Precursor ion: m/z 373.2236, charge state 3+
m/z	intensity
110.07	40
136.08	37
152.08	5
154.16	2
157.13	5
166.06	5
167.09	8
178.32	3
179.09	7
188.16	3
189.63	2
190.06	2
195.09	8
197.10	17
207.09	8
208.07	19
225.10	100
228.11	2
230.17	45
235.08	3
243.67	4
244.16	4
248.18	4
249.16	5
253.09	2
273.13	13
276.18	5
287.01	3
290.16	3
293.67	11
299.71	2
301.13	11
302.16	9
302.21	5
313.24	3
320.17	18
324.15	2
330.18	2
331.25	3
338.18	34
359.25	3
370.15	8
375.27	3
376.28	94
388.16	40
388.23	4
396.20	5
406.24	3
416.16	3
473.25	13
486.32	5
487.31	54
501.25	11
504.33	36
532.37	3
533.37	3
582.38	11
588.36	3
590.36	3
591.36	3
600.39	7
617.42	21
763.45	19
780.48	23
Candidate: LSHYLQK(+229.16)
How sure: good, 95%
Modifications: a TMT 6/10/11-plex tag on K7; Formula: C49[13C]4H85N12[15N]O13; Error: -0.4 ppm; Cleavages seen: 4 of 6; From protein: CTP synthase 1 (CTPS1, P17812); Protein positions: 551-557; Taxon: Homo sapiens; Neutral mass: 1116.649 Da; Stretches of unproven order: L1-H3
Assignments: H immonium 110.07, Y immonium 136.08, int SH-CO 197.10, int SH-H2O 207.09, int SH 225.10, cleaved tag 230.17, y2-NH3++ 244.16, int HY-CO 273.13, int HY 301.13, b3-H2O 320.17, b3 338.18, y1-NH3 359.25, int SHY-H2O 370.15, y1 376.28, int SHY 388.16, a4 473.25, y2-H2O 486.32, y2-NH3 487.31, b4 501.25, y2 504.33, y3-NH3 600.39, y3 617.42, y4-NH3 763.45, y4 780.48

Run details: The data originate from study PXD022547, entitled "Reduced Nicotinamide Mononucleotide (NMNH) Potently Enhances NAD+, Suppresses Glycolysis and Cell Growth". Material from Homo sapiens was analysed. Sample conditions: material: cultured cells. Protease for the digest: trypsin. Spectra were acquired by HCD fragmentation; the instrument was Orbitrap Fusion Lumos.